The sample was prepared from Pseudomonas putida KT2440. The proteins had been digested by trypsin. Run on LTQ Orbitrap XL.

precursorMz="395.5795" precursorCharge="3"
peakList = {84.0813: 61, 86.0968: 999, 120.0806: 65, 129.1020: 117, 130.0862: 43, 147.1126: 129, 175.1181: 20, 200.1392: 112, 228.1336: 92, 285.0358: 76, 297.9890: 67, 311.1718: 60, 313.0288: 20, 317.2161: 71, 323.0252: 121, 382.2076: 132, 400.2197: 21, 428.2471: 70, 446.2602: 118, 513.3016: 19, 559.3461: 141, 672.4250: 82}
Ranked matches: {"NITAILIEGLK": "fairly high, 85%", "NITAILLEGLK": "very low, 10%"}
PTMs: none | Monoisotopic mass: 1183.7176 Da | Matched intensity: 86% | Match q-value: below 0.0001 | Observed mass: 1183.717 Da
Ions assigned, taking the likeliest candidate: 86.0968 imm L/I, 559.3461 y5, 382.2076 b4-18, 147.1126 y1, 446.2602 y4, 129.1020 y1-18, 200.1392 a2, 228.1336 b2, 672.4250 y6, 317.2161 y3, 428.2471 y4-18, 84.0813 imm K-17, 311.1718 b3-18, 130.0862 y1-17, 400.2197 b4, 513.3016 b5